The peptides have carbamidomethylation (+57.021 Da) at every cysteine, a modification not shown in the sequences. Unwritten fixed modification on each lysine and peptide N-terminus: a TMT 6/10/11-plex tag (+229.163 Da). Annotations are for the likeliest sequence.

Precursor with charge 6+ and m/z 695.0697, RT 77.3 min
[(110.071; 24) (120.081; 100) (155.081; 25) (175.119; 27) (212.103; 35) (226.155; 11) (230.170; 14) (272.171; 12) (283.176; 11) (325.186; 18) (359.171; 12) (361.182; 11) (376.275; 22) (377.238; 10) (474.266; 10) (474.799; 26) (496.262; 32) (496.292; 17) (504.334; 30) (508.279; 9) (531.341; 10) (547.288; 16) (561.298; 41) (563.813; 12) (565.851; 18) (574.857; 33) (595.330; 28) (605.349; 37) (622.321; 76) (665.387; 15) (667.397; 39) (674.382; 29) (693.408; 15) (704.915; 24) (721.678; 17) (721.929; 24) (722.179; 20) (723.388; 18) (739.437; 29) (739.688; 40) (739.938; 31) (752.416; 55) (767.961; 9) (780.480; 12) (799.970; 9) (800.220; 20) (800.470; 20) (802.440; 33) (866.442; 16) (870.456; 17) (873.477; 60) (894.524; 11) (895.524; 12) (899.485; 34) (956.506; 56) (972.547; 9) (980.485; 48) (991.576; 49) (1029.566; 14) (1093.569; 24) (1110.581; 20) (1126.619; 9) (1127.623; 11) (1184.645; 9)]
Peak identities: y_1 = 175.119, y_2 = 272.171, y_4 = 496.262, y_5 = 595.330, y_6 = 723.388, y_7 = 870.456, b_1 = 377.238, b_4++ = 474.799, b_5++ = 531.341, b_6++ = 574.857, b_8++ = 704.915, b_13++ = 972.547, b_6-H2O++ = 565.851, Imm-H = 110.071, Imm-F = 120.081, whole tag = 230.170
Candidate sequences:
1) FKVDLSPYPTISHINKELLALEVFQVSHPR, probability 90%
Mods: only the fixed ones | Chemical formula: C186[13C]12H313N44[15N]3O50 | Error: +0.9 ppm | Intensity explained: 25% | Cleavages seen: 12 of 29 | Organism: Mus musculus | Order taken from the database: K2-D4, P7-Y8, P9-H13, I14-V23, S27-H28
Probable second peptide in the scan: FVEFFGPGVAQLSIADR [z=3] - y_3 = 361.182, y_4 = 474.266, y_5 = 561.298, b_3 = 605.349, y_6 = 674.382, b_4 = 752.416, y_7 = 802.440, y_8 = 873.477, b_5 = 899.485, b_6 = 956.506, y_10 = 1029.566, b_8 = 1110.581, y_11 = 1126.619

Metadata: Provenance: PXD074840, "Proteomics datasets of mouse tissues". Sample organism: Mus musculus. The sample: strain: C57BL/6N; sex: male and female mixed in TMT set. Protease: trypsin. Precursors were fragmented using HCD; instrument: Orbitrap Exploris 240.